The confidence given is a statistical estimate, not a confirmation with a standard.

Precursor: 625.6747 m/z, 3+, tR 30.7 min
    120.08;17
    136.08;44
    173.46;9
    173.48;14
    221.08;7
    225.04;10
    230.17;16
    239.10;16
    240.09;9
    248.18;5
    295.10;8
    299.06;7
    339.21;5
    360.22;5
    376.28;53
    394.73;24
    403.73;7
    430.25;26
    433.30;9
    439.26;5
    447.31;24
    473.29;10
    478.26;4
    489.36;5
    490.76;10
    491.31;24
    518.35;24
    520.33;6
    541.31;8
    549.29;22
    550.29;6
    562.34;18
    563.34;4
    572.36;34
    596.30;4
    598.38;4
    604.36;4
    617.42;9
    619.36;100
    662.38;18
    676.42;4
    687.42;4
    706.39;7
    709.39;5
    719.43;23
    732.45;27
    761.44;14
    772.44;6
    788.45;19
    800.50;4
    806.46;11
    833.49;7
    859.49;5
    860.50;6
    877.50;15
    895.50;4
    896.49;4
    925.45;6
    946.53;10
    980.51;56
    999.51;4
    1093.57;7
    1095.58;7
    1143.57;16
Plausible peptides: {"[+229.1629]-TAAVFSACYLGADK[+229.1629]": "99%"}
Calculated mass: 1874.0014 Da | Mass error: +0.5 ppm | Share of listed intensity explained: 55% | Backbone bonds with an ion: 11 of 13 | Neutral mass: 1874.002 Da
Matched peaks: 120.08 is Imm-F, 136.08 is Imm-Y, 230.17 is whole tag, 376.28 is y1+, 439.26 is y6-H2O++, 473.29 is b3+, 490.76 is y7-H2O++, 491.31 is y2+, 562.34 is y3+, 572.36 is b4+, 619.36 is y4+, 719.43 is b5+, 732.45 is y5+, 788.45 is b6-H2O+, 806.46 is b6+, 859.49 is b7-H2O+, 877.50 is b7+, 980.51 is b8+, 1143.57 is b9+

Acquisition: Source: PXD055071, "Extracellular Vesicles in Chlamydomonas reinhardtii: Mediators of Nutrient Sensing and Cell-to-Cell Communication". The sample is from Chlamydomonas reinhardtii. The sample: material: extracellular vesicles from culture medium. Protein digestion was performed with trypsin. Fragmentation: HCD; instrument: Orbitrap Fusion.